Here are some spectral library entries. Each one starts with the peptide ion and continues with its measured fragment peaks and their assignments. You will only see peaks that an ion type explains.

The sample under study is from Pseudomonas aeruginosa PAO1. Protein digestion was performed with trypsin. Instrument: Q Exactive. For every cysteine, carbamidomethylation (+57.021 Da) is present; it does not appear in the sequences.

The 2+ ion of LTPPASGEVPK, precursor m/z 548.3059
169.097	22	internal-PA
181.097	11	internal-TP-18
187.144	154	a2
197.128	17	b2-18
199.107	12	internal-TP
215.138	64	b2
226.154	92	y2-18
244.165	402	y2
266.149	26	internal-PPA
343.234	29	y3
353.182	18	internal-PPAS
392.712	324	y8(2+)
441.239	999	y9(2+)
442.193	70	internal-PASGE
539.244	166	internal-PPASGE
541.261	108	internal-PASGEV
616.327	69	y6
687.362	96	y7
784.417	343	y8
881.475	183	y9
P(correct): 0.99

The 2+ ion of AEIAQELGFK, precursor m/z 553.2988
173.092	745	a2
183.077	56	b2-18
201.087	999	b2
294.181	113	y2
314.171	215	b3
329.145	78	internal-AQE
351.203	446	y3
464.287	350	y4
575.322	84	y5-18
593.328	219	y5
704.358	97	y6-17
721.385	375	y6
792.425	979	y7
905.510	373	y8
P(correct): 0.99